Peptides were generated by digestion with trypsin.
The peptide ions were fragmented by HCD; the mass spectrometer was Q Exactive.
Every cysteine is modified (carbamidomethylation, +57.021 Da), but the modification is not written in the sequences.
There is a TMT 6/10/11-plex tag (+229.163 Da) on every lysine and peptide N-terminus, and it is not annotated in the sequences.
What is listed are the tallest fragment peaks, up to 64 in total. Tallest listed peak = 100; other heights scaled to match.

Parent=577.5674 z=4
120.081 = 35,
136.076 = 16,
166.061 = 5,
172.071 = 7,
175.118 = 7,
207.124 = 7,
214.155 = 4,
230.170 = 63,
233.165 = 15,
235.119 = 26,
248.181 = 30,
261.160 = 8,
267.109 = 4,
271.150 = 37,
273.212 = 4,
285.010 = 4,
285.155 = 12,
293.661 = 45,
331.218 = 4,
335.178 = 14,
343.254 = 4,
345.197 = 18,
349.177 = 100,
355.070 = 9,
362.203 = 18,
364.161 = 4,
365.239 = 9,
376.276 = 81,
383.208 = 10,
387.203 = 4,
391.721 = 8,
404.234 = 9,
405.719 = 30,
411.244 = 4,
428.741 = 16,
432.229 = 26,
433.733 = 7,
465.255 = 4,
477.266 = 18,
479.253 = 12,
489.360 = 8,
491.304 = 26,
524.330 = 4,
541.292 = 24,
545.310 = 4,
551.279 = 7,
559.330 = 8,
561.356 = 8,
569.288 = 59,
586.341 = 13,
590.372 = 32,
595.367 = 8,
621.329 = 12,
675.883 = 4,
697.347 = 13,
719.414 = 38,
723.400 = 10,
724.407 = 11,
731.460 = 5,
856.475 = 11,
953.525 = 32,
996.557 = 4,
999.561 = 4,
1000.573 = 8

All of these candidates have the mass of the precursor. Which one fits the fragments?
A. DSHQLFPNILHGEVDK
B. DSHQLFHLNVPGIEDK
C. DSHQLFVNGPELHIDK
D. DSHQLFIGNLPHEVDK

It's D: DSHQLFIGNLPHEVDK.

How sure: very strong, 99%
Annotation:
imm. F	120.081
int(GN)	172.071
int(PH-CO)	207.124
tag ion	230.170
int(LF-CO)	233.165
int(PH)	235.119
int(LF)	261.160
int(HE)	267.109
int(IGN)	285.155
b1	345.197
b4^2	349.177
int(PHE)	364.161
y1	376.276
a2	404.234
b5^2	405.719
y5^2	428.741
b2	432.229
y6^2	477.266
b6^2	479.253
y2	491.304
a3	541.292
b3-H2O	551.279
b3	569.288
y3	590.372
b9^2	621.329
y10^2	675.883
b4	697.347
y4	719.414
y5	856.475
y6	953.525